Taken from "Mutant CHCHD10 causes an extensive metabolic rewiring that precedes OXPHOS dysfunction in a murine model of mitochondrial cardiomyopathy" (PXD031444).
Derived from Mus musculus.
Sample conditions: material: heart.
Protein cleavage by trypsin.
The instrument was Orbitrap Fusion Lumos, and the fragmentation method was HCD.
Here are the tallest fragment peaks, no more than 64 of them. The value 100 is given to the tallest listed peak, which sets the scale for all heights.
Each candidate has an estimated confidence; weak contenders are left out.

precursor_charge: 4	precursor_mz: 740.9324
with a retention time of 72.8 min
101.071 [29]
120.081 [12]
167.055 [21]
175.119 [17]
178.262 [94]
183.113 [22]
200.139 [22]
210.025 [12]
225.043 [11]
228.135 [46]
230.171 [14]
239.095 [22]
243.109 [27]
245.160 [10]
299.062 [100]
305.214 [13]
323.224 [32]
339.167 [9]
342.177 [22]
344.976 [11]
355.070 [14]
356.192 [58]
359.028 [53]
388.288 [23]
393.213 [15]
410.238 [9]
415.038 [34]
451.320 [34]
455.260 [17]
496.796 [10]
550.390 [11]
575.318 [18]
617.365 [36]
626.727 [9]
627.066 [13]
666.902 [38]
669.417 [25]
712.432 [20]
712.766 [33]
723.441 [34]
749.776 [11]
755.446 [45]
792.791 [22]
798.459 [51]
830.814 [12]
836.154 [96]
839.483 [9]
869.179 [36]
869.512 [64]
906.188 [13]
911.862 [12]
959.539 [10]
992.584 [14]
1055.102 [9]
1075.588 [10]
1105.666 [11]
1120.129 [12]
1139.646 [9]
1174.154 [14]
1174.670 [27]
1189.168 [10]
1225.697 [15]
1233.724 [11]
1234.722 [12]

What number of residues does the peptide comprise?
It has 20 residues.

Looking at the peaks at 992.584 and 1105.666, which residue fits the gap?
The match is leucine or isoleucine (L/I): gap 113.082, residue mass 113.084.

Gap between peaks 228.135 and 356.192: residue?
Difference 128.057, in line with glutamine (Q) (residue mass 128.059).

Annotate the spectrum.
101.071,imm Q
175.119,y1
200.139,a2
228.135,b2
305.214,tag ion
339.167,b3-NH3
342.177,int. NQV
356.192,b3
455.260,b4
496.796,y6²⁺
617.365,y8²⁺
626.727,y11³⁺
627.066,y11³⁺ iso1
666.902,y9²⁺
669.417,y12³⁺
712.432,y13³⁺
712.766,y13³⁺ iso1
723.441,y10²⁺
755.446,y14³⁺
798.459,y15³⁺
836.154,y16³⁺
869.179,y17³⁺
869.512,y17³⁺ iso1
911.862,y18³⁺
992.584,y6
1105.666,y7
1233.724,y8
1234.722,y8 iso1

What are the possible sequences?
LNQVLEEEQK[TMTpro]LVQLGQAEK[TMTpro]R [secure, 99%]